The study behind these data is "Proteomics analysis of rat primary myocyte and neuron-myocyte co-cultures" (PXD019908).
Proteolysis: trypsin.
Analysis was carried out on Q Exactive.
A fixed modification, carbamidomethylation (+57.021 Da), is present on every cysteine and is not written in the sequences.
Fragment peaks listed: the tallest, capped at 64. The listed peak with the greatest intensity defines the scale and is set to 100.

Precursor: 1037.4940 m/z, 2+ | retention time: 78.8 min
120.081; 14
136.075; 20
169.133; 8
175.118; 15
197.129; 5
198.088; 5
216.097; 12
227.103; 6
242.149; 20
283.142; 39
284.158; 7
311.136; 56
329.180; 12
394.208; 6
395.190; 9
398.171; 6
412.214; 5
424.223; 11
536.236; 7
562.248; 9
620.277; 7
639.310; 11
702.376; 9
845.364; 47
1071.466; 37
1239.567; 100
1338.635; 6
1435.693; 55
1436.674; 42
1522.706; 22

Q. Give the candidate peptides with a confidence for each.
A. FYIQSPVPAPEPGENTGDR, probability 99%

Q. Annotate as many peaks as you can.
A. y1 = 175.118, y5 = 562.248, y8 = 845.364, y10 = 1071.466, y10++ = 536.236, y12 = 1239.567, y12++ = 620.277, y13 = 1338.635, y14 = 1435.693, y15 = 1522.706, b2 = 311.136, b3 = 424.223, b5 = 639.310, a2 = 283.142, int PV-CO = 169.133, int PV = 197.129, int QS-H2O = 198.088, int QS = 216.097, int PE = 227.103, int IQ = 242.149, int SPV = 284.158, int IQS = 329.180, int PAPE = 395.190, int QSPV = 412.214, imm F = 120.081, imm Y = 136.075

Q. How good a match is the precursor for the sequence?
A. From the calculated m/z, 1037.4974, an error of -3.3 ppm follows.

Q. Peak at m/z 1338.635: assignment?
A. mz=1338.635; ion=y13; description=the last 13 residues (VPAPEPGENTGDR), charge 1+

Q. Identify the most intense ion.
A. m/z 1239.567: y12, the last 12 residues (PAPEPGENTGDR), charge 1+.

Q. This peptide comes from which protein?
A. Laminin subunit alpha-5 (Lama5, F1MAN8), residues 2762 to 2780; it is shared, with other genes numbering 1.